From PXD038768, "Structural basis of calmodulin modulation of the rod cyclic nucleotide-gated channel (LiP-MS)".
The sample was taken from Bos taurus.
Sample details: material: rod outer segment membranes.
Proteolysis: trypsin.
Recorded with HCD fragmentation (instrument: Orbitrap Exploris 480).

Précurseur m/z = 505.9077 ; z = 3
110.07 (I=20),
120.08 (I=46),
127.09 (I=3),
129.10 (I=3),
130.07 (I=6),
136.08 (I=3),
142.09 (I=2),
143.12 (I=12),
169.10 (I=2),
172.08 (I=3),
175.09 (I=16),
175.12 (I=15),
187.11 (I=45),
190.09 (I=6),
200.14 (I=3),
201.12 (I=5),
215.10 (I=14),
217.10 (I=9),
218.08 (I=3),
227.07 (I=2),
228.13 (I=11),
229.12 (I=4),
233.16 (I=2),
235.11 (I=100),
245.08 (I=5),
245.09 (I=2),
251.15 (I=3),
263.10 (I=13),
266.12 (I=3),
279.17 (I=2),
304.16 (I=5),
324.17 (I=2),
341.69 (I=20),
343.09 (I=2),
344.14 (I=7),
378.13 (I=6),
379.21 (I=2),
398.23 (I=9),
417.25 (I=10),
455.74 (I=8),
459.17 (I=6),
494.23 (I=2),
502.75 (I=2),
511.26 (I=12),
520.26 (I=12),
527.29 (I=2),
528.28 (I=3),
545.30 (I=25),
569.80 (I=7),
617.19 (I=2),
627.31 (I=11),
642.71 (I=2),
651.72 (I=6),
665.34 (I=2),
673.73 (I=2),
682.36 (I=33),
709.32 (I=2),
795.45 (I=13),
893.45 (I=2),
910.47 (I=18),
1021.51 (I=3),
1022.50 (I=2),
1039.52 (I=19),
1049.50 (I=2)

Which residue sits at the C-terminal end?
Arginine (R).

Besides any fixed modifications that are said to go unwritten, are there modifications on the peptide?
No, nothing to report.

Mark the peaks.
175.12 = y1, 304.16 = y2, 417.25 = y3, 545.30 = y4, 682.36 = y5, 341.69 = y5(2+), 795.45 = y6, 398.23 = y6(2+), 910.47 = y7, 455.74 = y7(2+), 1039.52 = y8, 520.26 = y8(2+), 569.80 = y9(2+), 627.31 = y10(2+), 263.10 = b2, 378.13 = b3, 527.29 = y4-H2O, 528.28 = y4-NH3, 665.34 = y5-NH3, 893.45 = y7-NH3, 1021.51 = y8-H2O, 1022.50 = y8-NH3, 511.26 = y8-H2O(2+), 245.09 = b2-H2O, 235.11 = a2, 187.11 = DV-CO internal, 201.12 = VE-CO internal, 215.10 = DV internal, 227.07 = ED-H2O internal, 229.12 = VE internal, 245.08 = ED internal, 251.15 = LH internal, 266.12 = HQ internal, 344.14 = DVE internal, 379.21 = LHQ internal, 459.17 = DVED internal, 494.23 = DLHQ internal, 110.07 = immonium H, 120.08 = immonium F

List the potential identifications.
DFDVEDLHQLER
Probability correct: 0.99

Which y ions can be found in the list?
y1, y2, y3, y4, y5, y6, y7, y8, y9 and y10.